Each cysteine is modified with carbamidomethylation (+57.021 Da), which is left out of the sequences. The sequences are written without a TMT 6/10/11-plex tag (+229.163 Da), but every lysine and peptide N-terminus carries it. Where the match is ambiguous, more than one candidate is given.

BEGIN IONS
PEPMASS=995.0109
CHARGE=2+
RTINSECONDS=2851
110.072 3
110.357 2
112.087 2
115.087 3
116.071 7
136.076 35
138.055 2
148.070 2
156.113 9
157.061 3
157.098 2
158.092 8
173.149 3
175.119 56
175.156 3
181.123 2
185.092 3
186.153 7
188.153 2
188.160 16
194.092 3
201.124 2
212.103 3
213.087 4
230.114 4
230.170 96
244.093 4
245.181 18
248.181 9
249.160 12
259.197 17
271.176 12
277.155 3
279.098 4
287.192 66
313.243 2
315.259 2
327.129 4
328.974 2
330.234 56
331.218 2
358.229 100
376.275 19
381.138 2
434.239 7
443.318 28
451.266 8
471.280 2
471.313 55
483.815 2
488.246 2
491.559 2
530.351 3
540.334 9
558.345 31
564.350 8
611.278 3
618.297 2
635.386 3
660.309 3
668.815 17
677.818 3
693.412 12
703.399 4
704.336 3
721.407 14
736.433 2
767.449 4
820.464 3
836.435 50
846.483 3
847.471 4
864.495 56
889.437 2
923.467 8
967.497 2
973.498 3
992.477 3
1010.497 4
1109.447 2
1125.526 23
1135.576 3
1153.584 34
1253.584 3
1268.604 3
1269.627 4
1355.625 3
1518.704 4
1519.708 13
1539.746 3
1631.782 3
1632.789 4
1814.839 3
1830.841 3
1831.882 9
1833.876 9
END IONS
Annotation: 175.119 (y1), 451.266 (y3), 564.350 (y4), 635.386 (y5), 736.433 (y6), 864.495 (y7), 1153.584 (y10), 1268.604 (y11), 1518.704 (y13), 1631.782 (y14), 287.192 (b1), 358.229 (b2), 471.313 (b3), 558.345 (b4), 721.407 (b5), 836.435 (b6), 923.467 (b7), 1010.497 (b8), 1125.526 (b9), 1253.584 (b10), 158.092 (y1-NH3), 271.176 (y2-NH3), 434.239 (y3-NH3), 846.483 (y7-H2O), 847.471 (y7-NH3), 1135.576 (y10-H2O), 540.334 (b4-H2O), 703.399 (b5-H2O), 259.197 (a1), 330.234 (a2), 443.318 (a3), 530.351 (a4), 693.412 (a5), 201.124 (int. IS), 212.103 (int. QT-H2O), 230.114 (int. QT), 244.093 (int. DQ), 249.160 (int. LY-CO), 277.155 (int. LY), 279.098 (int. YD), 112.087 (imm. R-NH3), 136.076 (imm. Y), 230.170 (tag ion), 1632.789 (y14 M+1)
Sequence: GAISYDSSDQTALYIR
How sure: 99%
Mods: only the fixed ones
Chemical formula: C84[13C]4H138N21[15N]O30
Calculated monoisotopic mass: 1988.0054 Da
Precursor error: +0.9 ppm
Protein: High affinity 3',5'-cyclic-AMP phosphodiesterase 7A (Pde7a, P70453)
Taxon: Mus musculus
Precursor neutral mass: 1988.007 Da
Residues whose order the peaks leave open: Y14-I15

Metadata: The sample comes from Mus musculus. Sample details: strain: C57BL/6 background; material: tibialis anterior muscle; health: mixed: healthy and Duchenne muscular dystrophy models; time: 16 weeks of age; multiplexed genotypes: wild type, mdx, mdx52 (3 mice each); fraction: IEF fraction 21. Enzyme used for proteolysis: trypsin. Fragmentation: HCD; instrument: Q Exactive.